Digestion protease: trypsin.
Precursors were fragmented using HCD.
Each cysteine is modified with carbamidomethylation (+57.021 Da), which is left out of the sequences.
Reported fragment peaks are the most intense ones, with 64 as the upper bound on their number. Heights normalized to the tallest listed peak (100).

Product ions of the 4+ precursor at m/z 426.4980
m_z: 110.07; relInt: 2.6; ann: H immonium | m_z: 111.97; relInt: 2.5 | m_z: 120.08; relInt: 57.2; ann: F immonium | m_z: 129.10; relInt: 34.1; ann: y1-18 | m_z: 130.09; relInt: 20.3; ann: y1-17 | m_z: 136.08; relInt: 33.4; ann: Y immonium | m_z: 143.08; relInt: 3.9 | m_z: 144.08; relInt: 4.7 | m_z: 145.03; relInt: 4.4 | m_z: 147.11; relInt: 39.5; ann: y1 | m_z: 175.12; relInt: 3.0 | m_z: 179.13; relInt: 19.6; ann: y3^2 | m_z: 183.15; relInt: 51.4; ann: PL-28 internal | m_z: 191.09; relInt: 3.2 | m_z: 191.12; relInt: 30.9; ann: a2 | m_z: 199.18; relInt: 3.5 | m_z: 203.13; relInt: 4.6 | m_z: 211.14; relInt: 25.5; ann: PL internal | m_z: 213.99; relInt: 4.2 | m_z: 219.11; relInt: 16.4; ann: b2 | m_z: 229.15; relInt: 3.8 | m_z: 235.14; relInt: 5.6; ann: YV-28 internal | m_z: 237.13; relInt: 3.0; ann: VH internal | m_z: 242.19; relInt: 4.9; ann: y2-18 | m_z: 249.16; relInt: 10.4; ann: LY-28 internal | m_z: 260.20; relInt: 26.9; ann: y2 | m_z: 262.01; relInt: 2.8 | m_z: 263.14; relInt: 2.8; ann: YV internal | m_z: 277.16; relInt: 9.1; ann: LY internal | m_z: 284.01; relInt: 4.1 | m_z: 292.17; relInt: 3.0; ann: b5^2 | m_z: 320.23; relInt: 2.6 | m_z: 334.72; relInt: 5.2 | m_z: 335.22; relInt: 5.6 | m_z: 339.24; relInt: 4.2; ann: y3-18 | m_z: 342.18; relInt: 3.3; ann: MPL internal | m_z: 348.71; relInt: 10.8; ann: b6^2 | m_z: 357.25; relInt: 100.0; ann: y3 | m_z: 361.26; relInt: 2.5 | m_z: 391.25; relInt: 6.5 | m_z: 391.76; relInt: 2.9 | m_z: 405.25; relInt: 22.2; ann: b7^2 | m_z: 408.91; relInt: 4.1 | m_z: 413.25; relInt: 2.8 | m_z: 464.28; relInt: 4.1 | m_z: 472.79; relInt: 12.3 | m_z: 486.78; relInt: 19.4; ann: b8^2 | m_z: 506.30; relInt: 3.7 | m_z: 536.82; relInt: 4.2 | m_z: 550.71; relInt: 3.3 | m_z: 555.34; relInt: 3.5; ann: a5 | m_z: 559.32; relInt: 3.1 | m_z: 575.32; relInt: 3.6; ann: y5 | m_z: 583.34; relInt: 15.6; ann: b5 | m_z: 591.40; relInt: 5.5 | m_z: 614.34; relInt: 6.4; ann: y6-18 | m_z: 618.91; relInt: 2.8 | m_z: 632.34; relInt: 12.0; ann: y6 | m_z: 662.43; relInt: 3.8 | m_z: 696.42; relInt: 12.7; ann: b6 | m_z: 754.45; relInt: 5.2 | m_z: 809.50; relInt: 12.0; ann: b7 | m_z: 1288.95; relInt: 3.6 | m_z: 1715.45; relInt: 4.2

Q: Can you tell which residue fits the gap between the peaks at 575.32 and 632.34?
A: They sit 57.02 apart, and that matches glycine (G) (residue mass 57.02).

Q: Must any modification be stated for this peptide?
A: None to report.

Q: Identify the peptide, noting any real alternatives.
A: FAKVHILYVGSMPLK
Posterior probability: 99%

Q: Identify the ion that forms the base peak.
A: Ion y3 is the peak at m/z 357.25: the last 3 residues (PLK), charge 1+.

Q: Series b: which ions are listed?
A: b2, b5, b6, b7 and b8.

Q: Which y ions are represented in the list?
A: y1, y2, y3, y5 and y6.

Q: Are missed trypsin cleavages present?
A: After K3; 1 in total.